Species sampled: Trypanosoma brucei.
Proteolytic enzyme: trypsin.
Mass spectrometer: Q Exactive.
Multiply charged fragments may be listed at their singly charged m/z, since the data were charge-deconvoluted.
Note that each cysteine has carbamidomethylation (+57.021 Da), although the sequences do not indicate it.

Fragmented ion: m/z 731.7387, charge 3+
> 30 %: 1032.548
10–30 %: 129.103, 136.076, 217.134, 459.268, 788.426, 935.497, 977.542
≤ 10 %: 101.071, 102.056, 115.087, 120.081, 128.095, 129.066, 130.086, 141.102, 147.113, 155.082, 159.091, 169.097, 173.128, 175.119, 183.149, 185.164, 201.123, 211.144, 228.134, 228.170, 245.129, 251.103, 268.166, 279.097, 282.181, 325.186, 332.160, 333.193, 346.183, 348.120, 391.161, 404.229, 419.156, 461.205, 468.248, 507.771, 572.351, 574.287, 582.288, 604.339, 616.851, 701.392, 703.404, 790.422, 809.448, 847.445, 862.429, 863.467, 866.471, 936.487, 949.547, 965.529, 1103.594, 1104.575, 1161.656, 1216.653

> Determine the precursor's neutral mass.
Neutral mass: 2192.194 Da; formula: (m/z − 1.00728) × 3.

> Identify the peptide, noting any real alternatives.
  VKNPLEQPALAPFSEIIGNR | 99%

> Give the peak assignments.
175.119 y1; 346.183 y3; 459.268 y4; 572.351 y5; 701.392 y6; 788.426 y7; 935.497 y8; 468.248 y8²⁺; 1032.548 y9; 1103.594 y10; 1216.653 y11; 228.170 b2; 809.448 b7; 977.542 b9; 1161.656 b11; 703.404 b13²⁺; 507.771 y9-H2O²⁺; 211.144 b2-NH3; 325.186 b3-NH3; 268.166 b5-NH3²⁺; 949.547 a9; 141.102 internal-PA-CO; 169.097 internal-PA; 217.134 internal-PF-CO; 245.129 internal-PF; 282.181 internal-PAL; 332.160 internal-PFS; 461.205 internal-PFSE; 574.287 internal-PFSEI; 101.071 imm Q; 102.056 imm E; 120.081 imm F

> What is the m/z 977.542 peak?
m/z 977.542 = b9; the first 9 residues (VKNPLEQPA), charge 1+.